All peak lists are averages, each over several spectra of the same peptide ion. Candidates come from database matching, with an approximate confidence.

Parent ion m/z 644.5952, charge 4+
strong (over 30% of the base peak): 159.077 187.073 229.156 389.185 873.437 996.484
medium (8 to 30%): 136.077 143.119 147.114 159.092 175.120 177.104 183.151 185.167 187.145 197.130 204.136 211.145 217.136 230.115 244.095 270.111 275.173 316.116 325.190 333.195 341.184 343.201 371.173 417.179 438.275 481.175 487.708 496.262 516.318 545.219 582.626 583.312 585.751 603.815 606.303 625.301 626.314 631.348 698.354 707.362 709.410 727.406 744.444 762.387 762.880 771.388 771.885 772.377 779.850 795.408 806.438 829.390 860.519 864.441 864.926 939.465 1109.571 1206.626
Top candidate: MAAIQKAGLTLGVDPLGGSGIEYWK
Est. probability: 90%
Modified residues: none
Formula: C117H187N29O34S
Theoretical neutral mass: 2574.3516 Da
Matched intensity: 25%
Bond coverage: 9 of 24
Source protein: Phosphoglucomutase (pgm, P36938)
Residues: 221-245
Assignments: immonium Y (136.077); y1 (147.114); immonium W (159.092); internal PLGG (325.190); y2 (333.195); internal AGLT (343.201); y3 (496.262); y11^2 (603.815); y4 (625.301); y4+i (626.314); y6 (795.408); y8 (939.465); y9 (996.484); y10 (1109.571); y11 (1206.626)

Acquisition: In terms of species, the sample is from Escherichia coli. Note that fragmentation was by HCD.